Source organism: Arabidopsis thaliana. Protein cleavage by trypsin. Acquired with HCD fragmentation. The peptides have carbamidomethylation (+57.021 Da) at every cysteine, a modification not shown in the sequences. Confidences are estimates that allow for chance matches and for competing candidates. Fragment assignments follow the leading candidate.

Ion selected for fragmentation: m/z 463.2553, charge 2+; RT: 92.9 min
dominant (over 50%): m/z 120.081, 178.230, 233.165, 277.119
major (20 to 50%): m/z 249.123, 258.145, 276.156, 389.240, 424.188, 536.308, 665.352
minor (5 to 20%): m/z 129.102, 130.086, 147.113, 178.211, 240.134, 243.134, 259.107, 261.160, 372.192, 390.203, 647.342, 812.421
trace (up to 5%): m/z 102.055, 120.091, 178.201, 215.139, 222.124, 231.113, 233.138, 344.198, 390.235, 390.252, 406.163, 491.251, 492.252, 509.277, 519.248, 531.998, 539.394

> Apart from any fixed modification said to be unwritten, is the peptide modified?
No modification to report.

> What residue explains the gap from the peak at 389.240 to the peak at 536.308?
The two peaks differ by 147.068; this matches phenylalanine (F), residue mass 147.068.

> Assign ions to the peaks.
147.11 [y1+ +K]; 276.16 [y2+ +E]; 389.24 [y3+ +L]; 536.31 [y4+ +F]; 665.35 [y5+ +E]; 812.42 [y6+ +F]; 261.16 [b2+ +LF]; 390.20 [b3+ +E]; 129.10 [y1-H2O+]; 130.09 [y1-NH3+]; 258.15 [y2-H2O+]; 647.34 [y5-H2O+]; 372.19 [b3-H2O+]; 233.17 [a2+]; 215.14 [internal-LE-CO]; 243.13 [internal-LE]; 249.12 [internal-FE-CO]; 259.11 [internal-FE-H2O]; 277.12 [internal-FE]; 424.19 [internal-FEF]; 519.25 [internal-EFLE]; 102.06 [E immonium]; 120.08 [F immonium]

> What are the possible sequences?
1) LFEFLEK (99%)

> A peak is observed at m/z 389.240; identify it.
The peak at m/z 389.240 is the ion y3+, which here means the last 3 residues (LEK), charge 1+.

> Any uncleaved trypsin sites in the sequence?
There are none.

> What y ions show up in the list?
y1, y2, y3, y4, y5 and y6.